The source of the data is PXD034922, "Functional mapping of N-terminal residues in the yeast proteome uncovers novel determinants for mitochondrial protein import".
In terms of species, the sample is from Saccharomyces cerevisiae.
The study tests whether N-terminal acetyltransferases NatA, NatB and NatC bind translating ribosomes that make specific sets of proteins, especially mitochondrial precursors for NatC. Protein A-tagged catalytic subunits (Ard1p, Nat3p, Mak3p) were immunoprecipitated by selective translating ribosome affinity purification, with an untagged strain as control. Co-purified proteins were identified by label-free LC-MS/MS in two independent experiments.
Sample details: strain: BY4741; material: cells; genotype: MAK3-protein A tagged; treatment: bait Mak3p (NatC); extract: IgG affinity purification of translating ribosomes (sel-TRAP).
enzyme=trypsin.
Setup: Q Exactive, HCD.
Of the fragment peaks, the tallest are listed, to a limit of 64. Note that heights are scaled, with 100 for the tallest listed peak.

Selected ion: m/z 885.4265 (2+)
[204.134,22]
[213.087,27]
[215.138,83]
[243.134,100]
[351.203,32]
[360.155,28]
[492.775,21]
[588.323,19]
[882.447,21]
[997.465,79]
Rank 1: EIISSGWDAQNAFFGK
How sure: 0.90
Modified residues: none
Elemental formula: C81H116N20O25
Precursor error: -2.0 ppm
Explained intensity: 78%
Bonds covered: 5 of 15
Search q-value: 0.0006
Protein: ATP-dependent RNA helicase DBP10 (DBP10, Q12389)
Residues: 651-666
Neutral mass: 1768.838 Da
Order taken from the database: E1-I2, I3-W7, A9-F13, G15-K16
Fragment annotation:
y2 +GK 204.13
y3 +F 351.20
y8 882.45
y9 +D 997.47
b2 +EI 243.13
a2 215.14